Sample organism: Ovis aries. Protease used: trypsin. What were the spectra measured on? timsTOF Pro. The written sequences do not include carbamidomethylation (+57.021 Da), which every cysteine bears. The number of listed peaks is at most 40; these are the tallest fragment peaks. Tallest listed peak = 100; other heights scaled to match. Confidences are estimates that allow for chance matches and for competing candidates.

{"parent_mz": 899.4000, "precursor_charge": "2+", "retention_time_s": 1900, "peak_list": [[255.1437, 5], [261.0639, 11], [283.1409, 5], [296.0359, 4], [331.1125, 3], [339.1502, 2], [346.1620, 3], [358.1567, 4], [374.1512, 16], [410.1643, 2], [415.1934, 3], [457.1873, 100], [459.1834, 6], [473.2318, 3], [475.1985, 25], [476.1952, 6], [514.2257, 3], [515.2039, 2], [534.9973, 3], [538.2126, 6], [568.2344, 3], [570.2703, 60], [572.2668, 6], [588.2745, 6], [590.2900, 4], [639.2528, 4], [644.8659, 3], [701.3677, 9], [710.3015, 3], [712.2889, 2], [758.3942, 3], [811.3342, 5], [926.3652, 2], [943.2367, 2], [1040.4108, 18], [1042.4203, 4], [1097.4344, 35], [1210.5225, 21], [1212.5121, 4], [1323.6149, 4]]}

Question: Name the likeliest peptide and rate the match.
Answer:
1. (carb)-GCITIIGGGDTATCCAK 0.90

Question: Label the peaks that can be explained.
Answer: b2 (261.0639) | b3 (374.1512) | b4-18 (457.1873) | b4 (475.1985) | y4 (538.2126) | b5-18 (570.2703) | b5 (588.2745) | y5 (639.2528) | b6 (701.3677) | y6 (710.3015) | b7 (758.3942) | y7 (811.3342) | y8 (926.3652) | y10 (1040.4108) | y11 (1097.4344) | y12 (1210.5225) | y13 (1323.6149)

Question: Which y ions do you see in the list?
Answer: y4, y5, y6, y7, y8, y10, y11, y12 and y13.

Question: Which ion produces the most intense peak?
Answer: m/z 457.1873 is identified as b4-18, representing the first 4 residues (GCIT), charge 1+ after loss of water.

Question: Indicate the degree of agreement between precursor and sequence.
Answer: The error is -0.1 ppm, given a calculated m/z of 899.4000.